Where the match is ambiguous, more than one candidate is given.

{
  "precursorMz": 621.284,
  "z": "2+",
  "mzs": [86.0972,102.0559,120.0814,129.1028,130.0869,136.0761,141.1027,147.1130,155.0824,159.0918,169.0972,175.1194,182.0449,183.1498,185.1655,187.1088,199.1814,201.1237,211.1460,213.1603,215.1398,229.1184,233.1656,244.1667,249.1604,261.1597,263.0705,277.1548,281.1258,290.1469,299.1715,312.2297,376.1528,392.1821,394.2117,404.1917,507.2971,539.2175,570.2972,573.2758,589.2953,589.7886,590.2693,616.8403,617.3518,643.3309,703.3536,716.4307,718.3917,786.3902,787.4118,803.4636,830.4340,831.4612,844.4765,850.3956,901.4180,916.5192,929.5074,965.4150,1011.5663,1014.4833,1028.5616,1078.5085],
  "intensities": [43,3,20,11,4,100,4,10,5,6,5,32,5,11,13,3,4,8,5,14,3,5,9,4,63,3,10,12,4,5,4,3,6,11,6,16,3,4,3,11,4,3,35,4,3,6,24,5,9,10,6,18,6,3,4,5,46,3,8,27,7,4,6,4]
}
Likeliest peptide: YLDM[+15.9949]LWNDR
Assignment confidence: firm, 99%
Alternative assignments: none close
Mods: oxidation on M4; Monoisotopic mass: 1240.5547 Da; Intensity explained: 64%; Bonds covered: 8 of 8; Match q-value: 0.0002; Protein's organism: Sordaria macrospora; Order not fixed by the main ion series: none
Marked peaks: Imm-L/I 86.0972, Imm-Y 136.0761, Imm-W 159.0918, y1 175.1194, LD-CO internal 201.1237, LD internal 229.1184, a2 249.1604, DM[+15.9949] internal 263.0705, b2 277.1548, y2 290.1469, LDM[+15.9949] internal 376.1528, b3 392.1821, y3 404.1917, b4 539.2175, y4 590.2693, y5 703.3536, y6-CH4SO 786.3902, y6 850.3956, y7-CH4SO 901.4180, y7 965.4150, y8 1078.5085

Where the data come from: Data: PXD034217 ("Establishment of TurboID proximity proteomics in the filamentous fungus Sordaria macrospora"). Biological source: Sordaria macrospora. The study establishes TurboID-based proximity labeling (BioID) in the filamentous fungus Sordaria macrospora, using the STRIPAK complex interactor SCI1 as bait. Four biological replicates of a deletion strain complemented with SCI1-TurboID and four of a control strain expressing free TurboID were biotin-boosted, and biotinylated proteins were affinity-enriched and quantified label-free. Mycelium ground in liquid nitrogen, lysed, SDS-denatured; biotinylated proteins enriched on Strep-Tactin Sepharose, short SDS-PAGE, in-gel trypsin digest, C18 StageTips; nanoLC C18 50 cm, Q Exactive HF, HCD, label-free quantification (MaxQuant). Conditions of this sample: material: mycelium; medium: Sordaria Westergaard's medium with 50 nM biotin and 40 mg/L arginine; time: 4 days growth; treatment: biotin boost 10 µM, 30 min; extract: biotin affinity purification (Strep-Tactin). Digestion was done with trypsin. The instrument was Q Exactive HF. Note that fragments of known charge are reported as if singly charged.